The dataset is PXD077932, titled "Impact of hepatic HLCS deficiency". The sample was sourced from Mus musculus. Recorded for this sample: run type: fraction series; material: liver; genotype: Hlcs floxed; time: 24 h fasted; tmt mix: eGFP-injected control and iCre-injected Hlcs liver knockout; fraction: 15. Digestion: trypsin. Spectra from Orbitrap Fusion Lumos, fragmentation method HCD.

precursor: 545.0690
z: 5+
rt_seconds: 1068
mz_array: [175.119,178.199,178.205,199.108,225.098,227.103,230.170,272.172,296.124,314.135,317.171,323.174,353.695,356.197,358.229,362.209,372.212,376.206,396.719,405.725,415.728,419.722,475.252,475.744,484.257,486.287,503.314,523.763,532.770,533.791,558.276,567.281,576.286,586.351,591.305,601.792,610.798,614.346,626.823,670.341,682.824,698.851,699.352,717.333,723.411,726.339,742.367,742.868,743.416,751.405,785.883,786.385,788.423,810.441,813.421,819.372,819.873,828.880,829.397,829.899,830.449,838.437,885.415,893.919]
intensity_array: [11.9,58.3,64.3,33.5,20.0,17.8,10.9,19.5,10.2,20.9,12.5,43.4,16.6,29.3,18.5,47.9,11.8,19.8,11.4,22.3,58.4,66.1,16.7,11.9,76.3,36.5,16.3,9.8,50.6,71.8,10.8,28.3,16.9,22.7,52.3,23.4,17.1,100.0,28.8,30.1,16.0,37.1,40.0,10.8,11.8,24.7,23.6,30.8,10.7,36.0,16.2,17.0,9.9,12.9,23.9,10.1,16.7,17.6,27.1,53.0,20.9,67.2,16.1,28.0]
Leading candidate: [TMT6plex]-QQQHSPESSSGSADVHSVSERPR
ID confidence: very strong
Monoisotopic mass: 2720.3065 Da; Matched intensity: 81%; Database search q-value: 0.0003; Neutral mass: 2720.309 Da
Peak identities:
175.119 y_1
272.172 y_2
743.416 y_6
372.212 y_6²⁺
830.449 y_7
415.728 y_7²⁺
484.257 y_8²⁺
323.174 y_8³⁺
533.791 y_9²⁺
356.197 y_9³⁺
591.305 y_10²⁺
626.823 y_11²⁺
670.341 y_12²⁺
698.851 y_13²⁺
742.367 y_14²⁺
785.883 y_15²⁺
829.397 y_16²⁺
893.919 y_17²⁺
358.229 b_1
486.287 b_2
614.346 b_3
751.405 b_4
376.206 b_4²⁺
838.437 b_5
419.722 b_5²⁺
532.770 b_7²⁺
576.286 b_8²⁺
813.421 y_7-NH3
475.252 y_8-H2O²⁺
475.744 y_8-NH3²⁺
523.763 b_7-H2O²⁺
567.281 b_8-H2O²⁺
610.798 b_9-H2O²⁺
682.824 b_11-H2O²⁺
726.339 b_12-H2O²⁺
819.372 b_14-H2O²⁺
586.351 a_3
723.411 a_4
810.441 a_5
199.108 int. PE-CO
225.098 int. HS
227.103 int. PE
296.124 int. SPE-H2O
314.135 int. SPE
230.170 tag ion
699.352 y_13²⁺ M+1
742.868 y_14²⁺ M+1
786.385 y_15²⁺ M+1
819.873 b_14-H2O²⁺ M+1
829.899 y_16²⁺ M+1